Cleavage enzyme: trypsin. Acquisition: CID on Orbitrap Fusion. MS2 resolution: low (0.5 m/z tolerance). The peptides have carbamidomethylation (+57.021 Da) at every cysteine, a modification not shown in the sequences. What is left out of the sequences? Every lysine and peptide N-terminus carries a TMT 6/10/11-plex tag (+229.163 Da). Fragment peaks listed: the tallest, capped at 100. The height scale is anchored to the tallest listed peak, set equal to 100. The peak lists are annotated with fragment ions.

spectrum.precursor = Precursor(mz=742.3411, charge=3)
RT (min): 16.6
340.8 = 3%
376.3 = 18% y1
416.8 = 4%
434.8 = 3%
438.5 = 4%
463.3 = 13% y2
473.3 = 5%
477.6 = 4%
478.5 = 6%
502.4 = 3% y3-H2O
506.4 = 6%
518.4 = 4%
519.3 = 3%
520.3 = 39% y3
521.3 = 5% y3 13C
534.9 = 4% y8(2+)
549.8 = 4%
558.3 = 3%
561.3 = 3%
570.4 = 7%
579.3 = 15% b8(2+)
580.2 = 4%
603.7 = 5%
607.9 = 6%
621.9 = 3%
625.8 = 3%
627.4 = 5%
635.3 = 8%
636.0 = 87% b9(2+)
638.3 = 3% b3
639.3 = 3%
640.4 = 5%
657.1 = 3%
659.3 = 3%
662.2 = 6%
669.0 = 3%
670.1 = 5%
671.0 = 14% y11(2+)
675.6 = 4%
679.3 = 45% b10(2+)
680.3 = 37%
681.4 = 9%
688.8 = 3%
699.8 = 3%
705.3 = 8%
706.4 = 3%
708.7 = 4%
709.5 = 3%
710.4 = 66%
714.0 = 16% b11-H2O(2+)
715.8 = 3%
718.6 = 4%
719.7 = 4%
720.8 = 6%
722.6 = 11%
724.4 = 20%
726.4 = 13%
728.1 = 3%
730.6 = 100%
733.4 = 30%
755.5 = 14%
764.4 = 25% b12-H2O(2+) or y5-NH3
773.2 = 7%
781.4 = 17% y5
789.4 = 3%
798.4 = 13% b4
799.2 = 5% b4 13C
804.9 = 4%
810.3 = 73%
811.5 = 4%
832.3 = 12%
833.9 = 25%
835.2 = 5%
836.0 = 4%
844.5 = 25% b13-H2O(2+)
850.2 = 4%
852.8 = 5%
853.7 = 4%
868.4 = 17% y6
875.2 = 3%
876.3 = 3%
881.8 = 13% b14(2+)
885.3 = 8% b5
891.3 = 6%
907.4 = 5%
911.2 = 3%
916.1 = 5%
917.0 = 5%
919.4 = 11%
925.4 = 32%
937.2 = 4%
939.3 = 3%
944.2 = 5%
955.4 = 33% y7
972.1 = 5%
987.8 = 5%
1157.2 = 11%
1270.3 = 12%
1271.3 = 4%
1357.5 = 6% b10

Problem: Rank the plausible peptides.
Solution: M(ox)CTCSSGQISSTCGSK (prob. 99%)

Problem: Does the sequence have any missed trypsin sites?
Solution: None were missed.

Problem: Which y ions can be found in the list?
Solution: y1, y2, y3, y5, y6, y7, y8 and y11.

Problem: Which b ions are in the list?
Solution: b3, b4, b5, b8, b9, b10 and b14.

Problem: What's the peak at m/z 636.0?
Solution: m/z 636.0 is labelled b9(2+), which refers to the first 9 residues (MCTCSSGQI), charge 2+.